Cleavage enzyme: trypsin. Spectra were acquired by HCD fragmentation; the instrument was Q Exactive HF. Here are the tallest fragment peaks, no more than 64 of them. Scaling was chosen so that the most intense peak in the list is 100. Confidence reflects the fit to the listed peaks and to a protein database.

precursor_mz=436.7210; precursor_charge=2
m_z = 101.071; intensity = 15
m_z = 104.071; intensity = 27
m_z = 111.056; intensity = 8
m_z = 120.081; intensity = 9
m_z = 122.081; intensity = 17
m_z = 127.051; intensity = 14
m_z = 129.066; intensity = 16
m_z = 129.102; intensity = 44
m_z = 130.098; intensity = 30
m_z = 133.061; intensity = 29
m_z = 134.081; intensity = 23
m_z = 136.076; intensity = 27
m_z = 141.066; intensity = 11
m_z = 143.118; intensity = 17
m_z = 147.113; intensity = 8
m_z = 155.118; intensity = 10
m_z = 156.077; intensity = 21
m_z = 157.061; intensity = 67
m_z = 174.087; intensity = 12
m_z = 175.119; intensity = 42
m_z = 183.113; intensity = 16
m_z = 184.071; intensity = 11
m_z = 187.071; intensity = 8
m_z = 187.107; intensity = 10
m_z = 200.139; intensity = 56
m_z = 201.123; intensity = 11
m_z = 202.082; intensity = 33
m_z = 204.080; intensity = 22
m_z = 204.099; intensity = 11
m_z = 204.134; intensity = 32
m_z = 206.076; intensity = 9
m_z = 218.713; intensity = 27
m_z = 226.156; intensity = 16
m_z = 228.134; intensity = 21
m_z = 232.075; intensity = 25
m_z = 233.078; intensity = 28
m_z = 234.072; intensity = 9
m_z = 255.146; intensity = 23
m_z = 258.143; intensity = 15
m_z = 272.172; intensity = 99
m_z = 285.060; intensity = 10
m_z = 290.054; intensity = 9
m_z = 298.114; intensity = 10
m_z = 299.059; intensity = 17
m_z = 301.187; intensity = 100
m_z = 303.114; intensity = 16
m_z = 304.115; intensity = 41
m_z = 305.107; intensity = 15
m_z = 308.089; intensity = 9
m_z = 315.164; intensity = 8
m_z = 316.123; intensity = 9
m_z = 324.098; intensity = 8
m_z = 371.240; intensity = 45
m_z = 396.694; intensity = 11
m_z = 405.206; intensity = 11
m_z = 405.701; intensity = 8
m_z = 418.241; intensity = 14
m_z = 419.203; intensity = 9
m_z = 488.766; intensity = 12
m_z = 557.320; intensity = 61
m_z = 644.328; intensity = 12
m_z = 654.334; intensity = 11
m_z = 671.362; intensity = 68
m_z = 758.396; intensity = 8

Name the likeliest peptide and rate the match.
{"(+57.02)-GSNWVPR": "probable"}

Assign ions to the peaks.
272.172 y2, 671.362 y5, 557.320 y4, 371.240 y3, 175.119 y1, 202.082 b2, 255.146 y2-NH3, 174.087 a2, 654.334 y5-NH3, 184.071 b2-H2O, 298.114 b3-H2O, 316.123 b3, 758.396 y6

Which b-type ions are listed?
b2 and b3.

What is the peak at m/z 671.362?
It is y5 at m/z 671.362: the last 5 residues (NWVPR), charge 1+.